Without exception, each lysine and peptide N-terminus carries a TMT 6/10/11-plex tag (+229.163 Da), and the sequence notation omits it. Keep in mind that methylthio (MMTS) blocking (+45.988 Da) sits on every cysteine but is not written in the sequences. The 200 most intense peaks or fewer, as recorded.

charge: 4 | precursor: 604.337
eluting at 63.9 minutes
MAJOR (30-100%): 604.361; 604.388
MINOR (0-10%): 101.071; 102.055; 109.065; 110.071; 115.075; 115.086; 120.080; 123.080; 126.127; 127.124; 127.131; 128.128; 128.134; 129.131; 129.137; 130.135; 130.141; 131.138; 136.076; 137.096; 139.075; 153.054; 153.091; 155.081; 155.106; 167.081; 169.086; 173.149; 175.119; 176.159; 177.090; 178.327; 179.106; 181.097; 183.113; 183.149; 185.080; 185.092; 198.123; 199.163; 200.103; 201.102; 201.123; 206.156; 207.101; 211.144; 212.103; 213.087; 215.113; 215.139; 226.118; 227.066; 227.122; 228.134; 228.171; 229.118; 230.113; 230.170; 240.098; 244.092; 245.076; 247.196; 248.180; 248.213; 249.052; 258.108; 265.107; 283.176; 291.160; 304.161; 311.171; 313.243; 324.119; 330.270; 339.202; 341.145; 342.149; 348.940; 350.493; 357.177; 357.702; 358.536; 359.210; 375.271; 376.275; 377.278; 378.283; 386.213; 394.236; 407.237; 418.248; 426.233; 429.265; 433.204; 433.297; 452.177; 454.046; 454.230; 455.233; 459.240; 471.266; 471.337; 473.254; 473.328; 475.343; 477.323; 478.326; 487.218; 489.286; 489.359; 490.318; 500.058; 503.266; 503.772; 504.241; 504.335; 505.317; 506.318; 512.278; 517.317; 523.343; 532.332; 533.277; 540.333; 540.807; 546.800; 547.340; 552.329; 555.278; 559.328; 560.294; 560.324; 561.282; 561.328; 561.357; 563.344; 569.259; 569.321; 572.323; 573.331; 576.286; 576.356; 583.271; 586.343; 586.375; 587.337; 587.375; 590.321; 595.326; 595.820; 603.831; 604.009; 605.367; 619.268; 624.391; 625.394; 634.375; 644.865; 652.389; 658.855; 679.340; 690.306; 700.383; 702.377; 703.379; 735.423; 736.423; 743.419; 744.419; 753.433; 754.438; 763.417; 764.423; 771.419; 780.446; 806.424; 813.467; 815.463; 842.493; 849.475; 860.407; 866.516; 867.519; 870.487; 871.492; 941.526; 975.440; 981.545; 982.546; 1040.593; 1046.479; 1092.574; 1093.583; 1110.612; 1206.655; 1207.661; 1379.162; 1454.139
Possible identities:
- TSAAPGGVPLQPQDLEFTK (prob. 0.99)
Calculated monoisotopic mass: 2413.3259 Da; Intensity explained: 28%; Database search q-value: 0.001; Precursor neutral mass: 2413.319 Da
Fragment annotation:
y1 376.275
tag ion 230.170
y3 624.391
b7 771.419
b4 560.324
y2 477.323
tag reporter 129.131
tag reporter 128.134
tag reporter 130.141
tag reporter 126.127
tag reporter 129.137
internal-PQD 341.145
tag reporter 128.128
tag reporter 131.138
y4 753.433
tag reporter 127.124
tag reporter 127.131
tag reporter 130.135
b8 870.487
F immonium 120.080
y4 isotope 754.438
y3 isotope 625.394
internal-PLQ 339.202
internal-APG 226.118
y6 981.545
y8 1206.655
b3 489.286
internal-PQDLE 583.271
internal-PGG 212.103
internal-PLQPQD 679.340
y2 isotope 478.326
y5 866.516
E immonium 102.055
Q immonium 101.071
internal-PQDL 454.230
a8 842.493
y4-H2O 735.423
y1 isotope 377.278
internal-QDL 357.177
y9-H2O++ 658.855
b4 isotope 561.328
internal-PQD isotope 342.149
a7 743.419
internal-PQDL isotope 455.233
precursor++ 1207.661
internal-APG isotope 227.122
a4 532.332
b8 isotope 871.492
b2 418.248
y1 2nd isotope 378.283
y4-H2O isotope 736.423
a7 isotope 744.419
internal-PGGV 311.171
internal-SAA 230.113
y7-NH3 1092.574
Apparently also in the isolation window: NDLQLQVQAEADGLADAEER, charge 4, m/z 604.30; its peaks: y1 175.119, y2 304.161, y3 433.204, b2 459.240, y4 504.241, b3 572.323, y5 619.268, y6 690.306, b4 700.383, b5 813.467, y8 860.407, b6 941.526, y9 975.440, b7 1040.593, y10 1046.479

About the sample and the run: Sample: Mus musculus. The sample: strain: C57BL/6J; material: quadriceps muscle; extract: TiO2 phosphopeptide enrichment (acetyl-lysine flow-through); sex: female; mixed groups: young, aged, aged + Corylin, pooled reference. Digest: trypsin. Instrument: Orbitrap Fusion Lumos.